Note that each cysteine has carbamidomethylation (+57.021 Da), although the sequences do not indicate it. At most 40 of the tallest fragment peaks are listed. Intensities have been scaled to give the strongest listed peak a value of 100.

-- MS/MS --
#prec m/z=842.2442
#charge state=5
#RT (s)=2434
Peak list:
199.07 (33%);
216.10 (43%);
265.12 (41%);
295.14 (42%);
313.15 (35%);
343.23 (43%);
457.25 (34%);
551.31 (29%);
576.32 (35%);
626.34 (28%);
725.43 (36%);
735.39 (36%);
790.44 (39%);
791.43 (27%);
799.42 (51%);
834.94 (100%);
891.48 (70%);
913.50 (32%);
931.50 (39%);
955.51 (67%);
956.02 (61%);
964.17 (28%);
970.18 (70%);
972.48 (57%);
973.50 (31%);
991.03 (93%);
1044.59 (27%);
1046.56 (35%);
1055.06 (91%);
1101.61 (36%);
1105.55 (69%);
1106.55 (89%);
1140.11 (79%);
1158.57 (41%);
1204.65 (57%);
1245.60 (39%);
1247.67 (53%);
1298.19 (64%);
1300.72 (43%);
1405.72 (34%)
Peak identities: 834.94 = y14(2+); 991.03 = y17(2+); 1055.06 = y18(2+); 1140.11 = y20(2+); 891.48 = y15(2+); 1105.55 = b22-NH3(2+); 955.51 = y16(2+); 1298.19 = y23(2+); 1204.65 = b24-H2O(2+); 1247.67 = y22(2+); 799.42 = y13(2+); 1300.72 = b13; 216.10 = int(SQ); 343.23 = b3; 295.14 = int(QPS-H2O); 931.50 = b9; 735.39 = y12(2+); 1101.61 = b11; 725.43 = y6; 313.15 = int(QPS); 1046.56 = y18-NH3(2+); 1405.72 = y25(2+); 457.25 = b9-H2O(2+); 913.50 = b9-H2O; 551.31 = b11(2+); 626.34 = y10(2+); 1044.59 = b10
ID: KITPTTTTSLGAQPSQTSQGLQAQLAQAFFHNQPPSLRR
Reliability: 0.90
Mods: none
Formula: C183H296N56O58
Precursor error: -2.1 ppm
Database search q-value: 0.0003
Protein: Codanin-1 (CDAN1, Q8IWY9)
Residues: 826-864
Protein's organism: Homo sapiens
Residues the ladder does not order: K1-T3, P4-S9, A12-Q13, S15-Q16, S18-Q19, G20-L21, A28-F29, F30-Q33, P34-R39

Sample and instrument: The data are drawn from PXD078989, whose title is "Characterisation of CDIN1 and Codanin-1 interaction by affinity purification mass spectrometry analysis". The sample material stems from Homo sapiens. Sample details: strain: HUDEP-2. Digested with trypsin. The instrument in this experiment was Q Exactive; ions were fragmented by HCD.